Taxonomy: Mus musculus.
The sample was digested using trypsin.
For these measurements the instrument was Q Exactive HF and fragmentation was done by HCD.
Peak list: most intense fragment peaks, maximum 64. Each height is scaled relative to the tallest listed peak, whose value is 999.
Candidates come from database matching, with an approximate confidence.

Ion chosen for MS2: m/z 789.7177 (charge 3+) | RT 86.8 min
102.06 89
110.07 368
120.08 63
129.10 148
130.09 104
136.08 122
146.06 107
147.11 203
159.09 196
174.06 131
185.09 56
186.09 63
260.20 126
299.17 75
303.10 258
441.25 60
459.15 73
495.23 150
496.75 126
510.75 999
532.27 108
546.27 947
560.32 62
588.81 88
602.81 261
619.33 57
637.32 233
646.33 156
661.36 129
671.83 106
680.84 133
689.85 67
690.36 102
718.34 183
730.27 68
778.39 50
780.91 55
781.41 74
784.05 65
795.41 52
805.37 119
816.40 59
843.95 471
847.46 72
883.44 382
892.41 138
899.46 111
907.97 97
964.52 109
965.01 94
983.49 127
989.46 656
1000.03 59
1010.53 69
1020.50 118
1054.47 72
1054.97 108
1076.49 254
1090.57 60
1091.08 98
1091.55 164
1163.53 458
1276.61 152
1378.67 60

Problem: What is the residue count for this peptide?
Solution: 21 residues long.

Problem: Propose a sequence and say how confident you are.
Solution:
#1 (ac)-MEVPRLDHALSSPSSPCEEIK - 99%

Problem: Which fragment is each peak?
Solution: {"147.11": "y1", "260.20": "y2", "805.37": "y7", "892.41": "y8", "989.46": "y9", "495.23": "y9^2+", "1076.49": "y10", "1163.53": "y11", "1276.61": "y12", "983.49": "y18^2+", "174.06": "b1", "303.10": "b2", "883.44": "b7", "1020.50": "b8", "510.75": "b8^2+", "546.27": "b9^2+", "602.81": "b10^2+", "646.33": "b11^2+", "1378.67": "b12", "689.85": "b12^2+", "1054.47": "b19^2+", "129.10": "y1-H2O", "130.09": "y1-NH3", "680.84": "b12-H2O^2+", "816.40": "b15-H2O^2+", "146.06": "a1", "185.09": "SP internal", "459.15": "PCEE internal", "619.33": "PRLDH internal", "102.06": "Imm-E", "110.07": "Imm-H", "1054.97": "b19^2+ isotope"}

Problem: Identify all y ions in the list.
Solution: y1, y2, y7, y8, y9, y10, y11, y12 and y18.